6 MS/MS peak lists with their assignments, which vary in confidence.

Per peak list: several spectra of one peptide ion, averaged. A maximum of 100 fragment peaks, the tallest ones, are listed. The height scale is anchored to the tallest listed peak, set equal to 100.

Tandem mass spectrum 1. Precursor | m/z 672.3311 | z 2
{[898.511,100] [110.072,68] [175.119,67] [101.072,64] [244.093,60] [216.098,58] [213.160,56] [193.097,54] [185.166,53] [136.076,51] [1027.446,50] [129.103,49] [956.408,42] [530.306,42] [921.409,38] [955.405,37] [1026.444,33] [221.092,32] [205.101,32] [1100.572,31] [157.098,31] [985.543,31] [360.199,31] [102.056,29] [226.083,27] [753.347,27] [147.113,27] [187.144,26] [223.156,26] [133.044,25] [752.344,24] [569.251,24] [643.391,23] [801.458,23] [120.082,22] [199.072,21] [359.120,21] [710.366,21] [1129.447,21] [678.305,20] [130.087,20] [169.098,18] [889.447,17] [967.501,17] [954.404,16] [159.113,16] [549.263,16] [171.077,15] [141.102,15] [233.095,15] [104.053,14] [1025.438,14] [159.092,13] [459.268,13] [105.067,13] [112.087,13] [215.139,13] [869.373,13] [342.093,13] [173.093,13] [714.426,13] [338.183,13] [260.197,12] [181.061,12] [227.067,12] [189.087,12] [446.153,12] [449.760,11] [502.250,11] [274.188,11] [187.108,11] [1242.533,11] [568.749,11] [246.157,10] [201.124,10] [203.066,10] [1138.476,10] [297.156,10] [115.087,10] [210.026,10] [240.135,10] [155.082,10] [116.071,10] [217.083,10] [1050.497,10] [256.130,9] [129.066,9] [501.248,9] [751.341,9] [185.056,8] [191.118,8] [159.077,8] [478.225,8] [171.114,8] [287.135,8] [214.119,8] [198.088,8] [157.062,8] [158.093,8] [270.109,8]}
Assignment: NEDSPSAIAVGQR 0.99
Elemental formula: C54H90N18O22
Matched peaks: 101.072 [imm Q]; 102.056 [imm E]; 112.087 [imm R-NH3]; 158.093 [y1-NH3]; 175.119 [y1]; 216.098 [a2]; 226.083 [b2-H2O]; 227.067 [b2-NH3]; 244.093 [b2]; 256.130 [int. PSA]; 342.093 [b3-NH3]; 359.120 [b3]; 360.199 [y3]; 446.153 [b4]; 449.760 [y9²⁺]; 459.268 [y4]; 530.306 [y5]; 643.391 [y6]; 714.426 [y7]; 801.458 [y8]; 898.511 [y9]; 985.543 [y10]; 1100.572 [y11]

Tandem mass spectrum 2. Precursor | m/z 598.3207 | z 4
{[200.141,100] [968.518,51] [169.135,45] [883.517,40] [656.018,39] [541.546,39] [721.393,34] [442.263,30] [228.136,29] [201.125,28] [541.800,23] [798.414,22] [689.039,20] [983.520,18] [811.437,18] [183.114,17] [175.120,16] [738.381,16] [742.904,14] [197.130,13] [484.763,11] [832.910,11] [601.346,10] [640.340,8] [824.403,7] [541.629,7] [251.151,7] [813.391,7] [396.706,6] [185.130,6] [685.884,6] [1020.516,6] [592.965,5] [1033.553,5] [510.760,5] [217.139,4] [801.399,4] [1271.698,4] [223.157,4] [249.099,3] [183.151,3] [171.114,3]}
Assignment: N[Deamidated]IPVGSTVHNVEMKPGKGGQLAR 0.80; alternatively NIPVGSTVHN[Deamidated]VEMKPGKGGQLAR 0.10
Localization is not certain.
Matched peaks, taking the likeliest candidate: 175.120 [y1]; 201.125 [a2]; 442.263 [y9²⁺]; 510.760 [b10²⁺]; 601.346 [y6]; 656.018 [y19³⁺]; 685.884 [y13²⁺]; 689.039 [y20³⁺]; 721.393 [y21³⁺]; 742.904 [y14²⁺]; 811.437 [y15²⁺]; 883.517 [y9]; 983.520 [y19²⁺]; 1020.516 [b10]; 1271.698 [y12]

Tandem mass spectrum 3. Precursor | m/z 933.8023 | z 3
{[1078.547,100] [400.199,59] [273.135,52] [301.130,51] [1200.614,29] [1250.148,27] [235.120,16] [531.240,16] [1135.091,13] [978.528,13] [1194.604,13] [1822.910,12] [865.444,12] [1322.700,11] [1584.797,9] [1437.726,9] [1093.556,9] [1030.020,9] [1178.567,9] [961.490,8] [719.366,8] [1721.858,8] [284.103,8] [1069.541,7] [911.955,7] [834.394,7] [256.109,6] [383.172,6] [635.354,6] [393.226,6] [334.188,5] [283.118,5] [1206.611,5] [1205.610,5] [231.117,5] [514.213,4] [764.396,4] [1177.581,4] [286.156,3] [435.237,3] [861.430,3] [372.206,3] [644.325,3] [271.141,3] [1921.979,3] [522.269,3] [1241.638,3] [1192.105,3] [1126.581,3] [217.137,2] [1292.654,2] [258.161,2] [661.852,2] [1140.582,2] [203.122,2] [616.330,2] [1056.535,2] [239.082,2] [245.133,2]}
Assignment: NWVMIPHVTHFDKTDITELEAFR 0.99
Elemental formula: C128H191N33O36S
Matched peaks: 203.122 [int. VM-CO]; 217.137 [int. MI-CO]; 231.117 [int. VM]; 235.120 [int. PH]; 245.133 [int. MI]; 258.161 [int. WV-CO]; 273.135 [a2]; 283.118 [b2-H2O]; 284.103 [b2-NH3]; 286.156 [int. WV]; 301.130 [b2]; 334.188 [int. PHV]; 372.206 [a3]; 383.172 [b3-NH3]; 393.226 [y3]; 400.199 [b3]; 435.237 [int. PHVT]; 514.213 [b4-NH3]; 522.269 [y4]; 531.240 [b4]; 616.330 [a5]; 635.354 [y5]; 644.325 [b5]; 661.852 [y11²⁺]; 719.366 [y12²⁺]; 764.396 [y6]; 861.430 [y14²⁺]; 865.444 [y7]; 911.955 [y15²⁺]; 961.490 [y16²⁺]; 978.528 [y8]; 1030.020 [y17²⁺]; 1069.541 [y18-H2O²⁺]; 1078.547 [b9]; 1093.556 [y9]; 1126.581 [y19-NH3²⁺]; 1135.091 [y19²⁺]; 1177.581 [y10-NH3]; 1192.105 [y20-NH3²⁺]; 1194.604 [y10]; 1200.614 [y20²⁺]; 1241.638 [y21-NH3²⁺]; 1250.148 [y21²⁺]; 1322.700 [y11]; 1437.726 [y12]; 1584.797 [y13]; 1721.858 [y14]; 1822.910 [y15]; 1921.979 [y16]

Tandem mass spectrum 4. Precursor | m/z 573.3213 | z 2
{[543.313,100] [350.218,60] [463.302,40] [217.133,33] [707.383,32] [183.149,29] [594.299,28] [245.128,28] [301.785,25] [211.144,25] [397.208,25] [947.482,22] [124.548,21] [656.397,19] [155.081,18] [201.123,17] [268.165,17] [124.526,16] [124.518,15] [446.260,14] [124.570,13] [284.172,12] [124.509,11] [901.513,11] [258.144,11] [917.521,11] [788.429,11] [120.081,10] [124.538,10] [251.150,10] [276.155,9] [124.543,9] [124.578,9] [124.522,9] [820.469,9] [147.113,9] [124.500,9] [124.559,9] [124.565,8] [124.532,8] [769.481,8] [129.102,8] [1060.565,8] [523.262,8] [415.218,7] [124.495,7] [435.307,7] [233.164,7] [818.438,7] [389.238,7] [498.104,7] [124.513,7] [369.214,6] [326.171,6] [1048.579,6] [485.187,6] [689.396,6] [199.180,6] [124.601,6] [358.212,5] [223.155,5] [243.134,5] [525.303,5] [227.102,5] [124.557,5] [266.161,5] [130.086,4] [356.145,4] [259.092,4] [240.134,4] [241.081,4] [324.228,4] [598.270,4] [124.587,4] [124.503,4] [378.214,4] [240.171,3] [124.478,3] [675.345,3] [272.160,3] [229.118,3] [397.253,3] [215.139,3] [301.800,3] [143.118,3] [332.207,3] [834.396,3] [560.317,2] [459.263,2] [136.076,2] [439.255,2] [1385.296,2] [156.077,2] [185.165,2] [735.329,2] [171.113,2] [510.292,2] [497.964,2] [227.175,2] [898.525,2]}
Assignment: PFILDYLHK 0.99
Elemental formula: C57H84N12O13
Matched peaks: 120.081 [imm F]; 129.102 [y1-H2O]; 130.086 [y1-NH3]; 136.076 [imm Y]; 147.113 [y1]; 217.133 [a2]; 245.128 [b2]; 266.161 [y2-H2O]; 284.172 [y2]; 358.212 [b3]; 397.253 [y3]; 560.317 [y4]; 675.345 [y5]; 788.429 [y6]; 901.513 [y7]; 1048.579 [y8]

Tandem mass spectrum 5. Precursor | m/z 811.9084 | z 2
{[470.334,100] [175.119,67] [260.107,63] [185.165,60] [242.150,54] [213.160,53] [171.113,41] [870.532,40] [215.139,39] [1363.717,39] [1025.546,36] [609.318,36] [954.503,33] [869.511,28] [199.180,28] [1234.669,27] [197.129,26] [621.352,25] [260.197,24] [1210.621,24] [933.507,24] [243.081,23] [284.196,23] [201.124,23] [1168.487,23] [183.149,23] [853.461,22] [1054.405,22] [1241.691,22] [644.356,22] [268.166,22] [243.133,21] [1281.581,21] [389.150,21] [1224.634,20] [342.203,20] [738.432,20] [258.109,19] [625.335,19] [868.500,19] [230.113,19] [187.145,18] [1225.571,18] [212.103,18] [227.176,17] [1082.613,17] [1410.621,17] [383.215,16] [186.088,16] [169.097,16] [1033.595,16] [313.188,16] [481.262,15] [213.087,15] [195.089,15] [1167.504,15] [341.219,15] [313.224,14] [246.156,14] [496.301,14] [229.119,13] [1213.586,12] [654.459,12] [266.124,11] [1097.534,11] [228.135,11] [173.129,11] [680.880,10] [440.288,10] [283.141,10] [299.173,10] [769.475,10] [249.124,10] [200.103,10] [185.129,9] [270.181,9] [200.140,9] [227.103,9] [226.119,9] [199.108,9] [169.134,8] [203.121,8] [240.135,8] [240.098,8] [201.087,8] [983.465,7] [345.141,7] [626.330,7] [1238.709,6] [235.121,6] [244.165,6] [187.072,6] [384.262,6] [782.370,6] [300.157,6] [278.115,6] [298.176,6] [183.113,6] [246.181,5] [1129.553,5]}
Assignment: MQESNYTDALPLLK 0.99
Elemental formula: C71H115N17O24S
Matched peaks: 243.081 [b2-NH3]; 260.107 [b2]; 260.197 [y2]; 300.157 [int. DAL]; 345.141 [int. QES]; 389.150 [b3]; 470.334 [y4]; 654.459 [y6]; 870.532 [y8]; 1033.595 [y9]; 1234.669 [y11]; 1363.717 [y12]

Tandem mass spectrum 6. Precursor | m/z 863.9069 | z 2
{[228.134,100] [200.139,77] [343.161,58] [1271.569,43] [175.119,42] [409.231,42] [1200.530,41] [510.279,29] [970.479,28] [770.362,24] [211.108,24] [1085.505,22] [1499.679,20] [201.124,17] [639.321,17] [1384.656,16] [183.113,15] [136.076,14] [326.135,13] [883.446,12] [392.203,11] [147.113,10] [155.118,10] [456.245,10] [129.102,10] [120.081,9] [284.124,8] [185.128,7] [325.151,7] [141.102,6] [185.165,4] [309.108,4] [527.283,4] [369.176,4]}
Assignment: NLDLADDSLMETPHR 0.99
Elemental formula: C71H115N21O27S
Matched peaks: 175.119 [y1]; 183.113 [int. SL-H2O]; 185.128 [int. LA]; 200.139 [a2]; 201.124 [int. SL]; 211.108 [b2-NH3]; 228.134 [b2]; 325.151 [b3-H2O]; 326.135 [b3-NH3]; 343.161 [b3]; 392.203 [y3-NH3]; 409.231 [y3]; 456.245 [b4]; 510.279 [y4]; 527.283 [b5]; 639.321 [y5]; 770.362 [y6]; 883.446 [y7]; 970.479 [y8]; 1085.505 [y9]; 1200.530 [y10]; 1271.569 [y11]; 1384.656 [y12]; 1499.679 [y13]

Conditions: Sample species: Escherichia coli. Fragmentation | HCD.